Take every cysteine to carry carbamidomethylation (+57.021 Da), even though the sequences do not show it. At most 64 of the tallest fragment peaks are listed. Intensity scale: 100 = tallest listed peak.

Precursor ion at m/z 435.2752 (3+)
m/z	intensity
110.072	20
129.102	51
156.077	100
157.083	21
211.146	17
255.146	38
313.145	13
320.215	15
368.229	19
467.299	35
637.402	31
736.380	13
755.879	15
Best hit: LKPTNLGIVLVH
Chance of being right: 90%
Modifications: none | Theoretical neutral mass: 1302.8024 Da | Explained intensity: 63% | Bond coverage: 5 of 11 | Protein's organism: Homo sapiens | Measured neutral mass: 1302.804 Da | Peptide ends: one end was not made by the enzyme
Assignments:
110.072	20	H immonium
129.102	51	unknown
156.077	100	y1
157.083	21	unknown
211.146	17	unknown
255.146	38	y2
313.145	13	unknown
320.215	15	unknown
368.229	19	y3
467.299	35	y4
637.402	31	y6
736.380	13	unknown
755.879	15	unknown

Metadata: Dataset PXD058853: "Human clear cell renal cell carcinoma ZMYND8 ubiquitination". Organism: Homo sapiens. Sample conditions: strain: HEK293T; material: cell lysate immunoprecipitate; genotype: overexpression of tagged ZMYND8, ubiquitin and SPOP. Peptides were generated by digestion with trypsin. Recorded on LTQ Orbitrap Elite. Fragment peaks have been charge-reduced to 1+ wherever their charge could be determined.